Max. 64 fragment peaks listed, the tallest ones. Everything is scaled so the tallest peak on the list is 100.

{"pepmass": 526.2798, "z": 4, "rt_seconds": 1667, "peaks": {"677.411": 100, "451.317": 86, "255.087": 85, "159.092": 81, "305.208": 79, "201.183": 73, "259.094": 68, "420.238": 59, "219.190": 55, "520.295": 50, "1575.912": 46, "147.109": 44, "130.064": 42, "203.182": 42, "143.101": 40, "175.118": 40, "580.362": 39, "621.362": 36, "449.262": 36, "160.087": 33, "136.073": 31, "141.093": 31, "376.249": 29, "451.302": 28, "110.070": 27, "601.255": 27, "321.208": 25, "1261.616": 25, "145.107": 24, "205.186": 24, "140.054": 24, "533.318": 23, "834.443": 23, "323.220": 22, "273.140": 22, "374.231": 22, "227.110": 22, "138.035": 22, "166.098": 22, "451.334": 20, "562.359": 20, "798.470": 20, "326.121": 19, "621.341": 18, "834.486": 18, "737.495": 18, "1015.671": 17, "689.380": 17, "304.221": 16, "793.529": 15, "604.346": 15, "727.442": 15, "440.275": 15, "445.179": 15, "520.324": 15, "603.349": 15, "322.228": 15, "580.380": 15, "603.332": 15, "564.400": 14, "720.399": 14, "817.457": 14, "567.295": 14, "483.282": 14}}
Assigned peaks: 451.317 y1 +K(itraq8), 580.362 y2 +E, 677.411 y3 +P, 449.262 b2 +(itraq8)-SG, 520.295 b3 +A, 621.341 b4 +T, 834.443 b6 +VN, 562.359 y2-H2O, 603.332 b4-H2O, 1261.616 b9-NH3, 159.092 imm(W), 305.208 cleaved tag
Rank 1: (itraq8)-SGATVNWEEFPEK(itraq8) (very high)
Molecular formula: C81[13C]14H144N22[15N]2O29
Intensity explained: 28%

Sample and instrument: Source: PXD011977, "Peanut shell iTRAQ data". The analysed material came from Arachis hypogaea. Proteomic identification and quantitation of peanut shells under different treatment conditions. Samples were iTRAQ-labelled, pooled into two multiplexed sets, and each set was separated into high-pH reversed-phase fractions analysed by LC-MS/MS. Sample conditions: run type: fraction series; material: shell; extract: high-pH reversed-phase peptide fraction; itraq channels: mixed treatment conditions. Protein digestion was performed with trypsin. Instrument = TripleTOF 5600.